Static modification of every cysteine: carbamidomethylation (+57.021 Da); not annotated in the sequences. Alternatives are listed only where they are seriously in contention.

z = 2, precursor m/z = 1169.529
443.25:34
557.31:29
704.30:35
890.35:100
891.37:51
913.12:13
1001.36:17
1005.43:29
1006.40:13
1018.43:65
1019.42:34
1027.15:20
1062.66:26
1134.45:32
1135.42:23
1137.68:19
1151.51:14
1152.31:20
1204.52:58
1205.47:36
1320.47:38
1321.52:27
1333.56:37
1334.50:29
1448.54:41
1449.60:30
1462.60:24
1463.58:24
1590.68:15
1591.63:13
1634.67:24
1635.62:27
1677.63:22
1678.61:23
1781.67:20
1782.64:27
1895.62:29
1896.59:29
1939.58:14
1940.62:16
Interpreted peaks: 443.25 [y4]; 557.31 [y5 +N]; 704.30 [y6 +M(+15.99)]; 890.35 [y7 +W]; 1018.43 [y8 +Q]; 1204.52 [y9 +W]; 1333.56 [y10 +E]; 1462.60 [y11 +E]; 1590.68 [y12 +Q]; 1677.63 [y13 +S]; 913.12 [y14++ +F]; 1027.15 [y16++ +ID]; 1062.66 [y17++ +A]; 1005.43 [b9]; 1134.45 [b10 +E]; 1320.47 [b11 +W]; 1448.54 [b12 +Q]; 1634.67 [b13 +W]; 1781.67 [b14 +M(+15.99)]; 1895.62 [b15 +N]; 1001.36 [y8-NH3]; 891.37 [y7 isotope]; 1006.40 [b9 isotope]; 1019.42 [y8 isotope]; 1135.42 [b10 isotope]; 1205.47 [y9 isotope]; 1321.52 [b11 isotope]; 1334.50 [y10 isotope]; 1449.60 [b12 isotope]; 1463.58 [y11 isotope]; 1591.63 [y12 isotope]; 1635.62 [b13 isotope]; 1678.61 [y13 isotope]; 1782.64 [b14 isotope]; 1896.59 [b15 isotope]
Proposed peptide: DVAIDFSQEEWQWM(+15.99)NPAQK (prob. 99%)
Modified residues: oxidation on M14 | Monoisotopic mass: 2337.0372 Da | Cleavages seen: 13 of 18 | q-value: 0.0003 | Order not fixed by the main ion series: D1-V2, I4-D5, P16-K19

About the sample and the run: Recorded for this sample: run type: standard; material: synthetic tryptic peptide pool. Fragment spectra were generated by CID and measured on Orbitrap Fusion ETD. Fragment m/z values are accurate only to about 0.5. The sample consists of synthetic peptides.